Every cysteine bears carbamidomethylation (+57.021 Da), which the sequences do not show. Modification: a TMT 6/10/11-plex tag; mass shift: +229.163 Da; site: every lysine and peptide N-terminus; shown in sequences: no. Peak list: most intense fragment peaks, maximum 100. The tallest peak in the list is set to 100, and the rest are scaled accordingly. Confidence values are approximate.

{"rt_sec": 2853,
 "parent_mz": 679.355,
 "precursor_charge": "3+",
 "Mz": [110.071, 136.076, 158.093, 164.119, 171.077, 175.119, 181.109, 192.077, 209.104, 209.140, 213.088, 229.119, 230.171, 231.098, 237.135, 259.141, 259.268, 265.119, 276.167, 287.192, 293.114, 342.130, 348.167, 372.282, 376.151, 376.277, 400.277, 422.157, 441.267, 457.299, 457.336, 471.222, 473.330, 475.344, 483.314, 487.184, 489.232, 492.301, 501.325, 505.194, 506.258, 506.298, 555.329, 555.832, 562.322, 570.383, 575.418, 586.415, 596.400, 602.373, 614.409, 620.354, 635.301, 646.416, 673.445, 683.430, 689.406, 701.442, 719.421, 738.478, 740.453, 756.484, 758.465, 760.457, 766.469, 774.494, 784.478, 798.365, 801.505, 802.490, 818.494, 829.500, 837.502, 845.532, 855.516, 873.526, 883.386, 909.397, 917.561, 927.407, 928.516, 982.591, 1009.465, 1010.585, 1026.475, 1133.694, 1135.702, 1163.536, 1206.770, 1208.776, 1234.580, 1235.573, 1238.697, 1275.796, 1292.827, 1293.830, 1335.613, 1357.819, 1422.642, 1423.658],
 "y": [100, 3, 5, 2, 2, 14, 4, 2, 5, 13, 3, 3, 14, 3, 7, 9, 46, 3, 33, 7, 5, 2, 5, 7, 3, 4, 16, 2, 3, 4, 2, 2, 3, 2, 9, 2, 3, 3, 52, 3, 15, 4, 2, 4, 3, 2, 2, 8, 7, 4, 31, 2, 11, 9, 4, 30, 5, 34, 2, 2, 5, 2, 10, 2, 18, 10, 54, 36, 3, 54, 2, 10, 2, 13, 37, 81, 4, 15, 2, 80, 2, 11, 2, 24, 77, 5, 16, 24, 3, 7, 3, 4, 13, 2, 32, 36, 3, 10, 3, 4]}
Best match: GITISTAHVEYETETR - near certain, 99%
Calculated monoisotopic mass: 2035.0425 Da
Share of listed intensity explained: 77%
Backbone bonds with an ion: 14 of 15
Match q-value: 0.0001
Protein match: Elongation factor Tu (tuf, P33166)
Position in protein: 61-76
Precursor neutral mass: 2035.043 Da
Order not fixed by the main ion series: T13-E14
Fragment assignments: {"imm. H": 110.07, "imm. Y": 136.08, "y1-NH3+": 158.09, "y1+": 175.12, "AH-CO internal": 181.11, "AH internal": 209.10, "HV-CO internal": 209.14, "ET-H2O internal": 213.09, "VE internal": 229.12, "whole tag": 230.17, "ET internal": 231.10, "HV internal": 237.14, "y2-NH3+": 259.14, "EY-CO internal": 265.12, "y2+": 276.17, "b1+": 287.19, "EY internal": 293.11, "a2+": 372.28, "b2+": 400.28, "EYE internal": 422.16, "a3+": 473.33, "b3-H2O+": 483.31, "y4-NH3+": 489.23, "b3+": 501.33, "y4+": 506.26, "b9++": 555.33, "a4+": 586.42, "b4-H2O+": 596.40, "b4+": 614.41, "y5+": 635.30, "a5+": 673.45, "b5-H2O+": 683.43, "b5+": 701.44, "a6+": 774.49, "b6-H2O+": 784.48, "y6+": 798.37, "b6+": 802.49, "a7+": 845.53, "b7-H2O+": 855.52, "b7+": 873.53, "y7-H2O+": 909.40, "y7+": 927.41, "a8+": 982.59, "b8+": 1010.59, "y8+": 1026.48, "y9+": 1163.54, "y10+": 1234.58, "b10+": 1238.70, "y11+": 1335.61, "y12+": 1422.64, "y12+ iso1": 1423.66}

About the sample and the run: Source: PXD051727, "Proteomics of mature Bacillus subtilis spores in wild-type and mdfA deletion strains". Biological source: Bacillus subtilis PY79. Protease for the digest: trypsin. MS/MS acquired on Orbitrap Fusion.